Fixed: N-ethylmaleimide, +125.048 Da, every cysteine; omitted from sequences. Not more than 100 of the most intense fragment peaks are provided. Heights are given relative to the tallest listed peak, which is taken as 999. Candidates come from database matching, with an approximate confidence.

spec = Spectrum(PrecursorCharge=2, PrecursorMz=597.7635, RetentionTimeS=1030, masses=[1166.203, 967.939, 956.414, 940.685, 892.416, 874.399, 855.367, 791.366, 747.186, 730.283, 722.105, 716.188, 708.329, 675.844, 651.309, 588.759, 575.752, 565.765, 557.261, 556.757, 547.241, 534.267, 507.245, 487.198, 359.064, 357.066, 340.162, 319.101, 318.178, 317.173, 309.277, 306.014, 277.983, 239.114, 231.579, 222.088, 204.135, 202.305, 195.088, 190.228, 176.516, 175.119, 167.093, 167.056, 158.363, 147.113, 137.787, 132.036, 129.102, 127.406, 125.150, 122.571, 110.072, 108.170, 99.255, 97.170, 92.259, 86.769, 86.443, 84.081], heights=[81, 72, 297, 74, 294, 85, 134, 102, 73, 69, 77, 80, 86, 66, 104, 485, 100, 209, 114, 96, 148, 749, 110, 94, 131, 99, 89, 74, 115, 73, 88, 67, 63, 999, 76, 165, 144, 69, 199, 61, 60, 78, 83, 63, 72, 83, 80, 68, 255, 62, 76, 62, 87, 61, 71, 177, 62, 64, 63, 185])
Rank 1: THTM(+15.99)GGEFNGK (confidence 99%)
Calculated monoisotopic mass: 1193.5135 Da
Precursor mass error: -0.9 ppm
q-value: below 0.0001
From protein: Kinesin-like protein Klp10A (Klp10A, Q960Z0)
Residues: 375-385
Taxon: Drosophila melanogaster
Precursor neutral mass: 1193.512 Da
Residues the ladder does not order: G6-E7
Ion assignments: 147.113 (y1), 204.135 (y2), 318.178 (y3), 651.309 (y6), 708.329 (y7), 855.367 (y8), 956.414 (y9), 547.241 (y10^2+), 239.114 (b2), 340.162 (b3), 487.198 (b4), 730.283 (b7), 129.102 (y1-H2O), 791.366 (y8-CH4SO), 892.416 (y9-CH4SO), 565.765 (precursor-CH4SO^2+), 588.759 (precursor-H2O^2+), 84.081 (imm. K-NH3), 110.072 (imm. H)

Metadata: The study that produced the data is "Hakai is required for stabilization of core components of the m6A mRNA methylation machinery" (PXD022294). Biological source: Drosophila melanogaster. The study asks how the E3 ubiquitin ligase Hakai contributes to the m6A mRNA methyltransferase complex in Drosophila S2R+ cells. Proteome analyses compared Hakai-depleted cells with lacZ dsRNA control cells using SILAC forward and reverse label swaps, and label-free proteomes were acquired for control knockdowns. Recorded for this sample: strain: S2R+; material: cells; genotype: control knockdown (lacZ dsRNA). Proteins were digested with trypsin. The measurements used Q Exactive Plus as the mass spectrometer and HCD for fragmentation.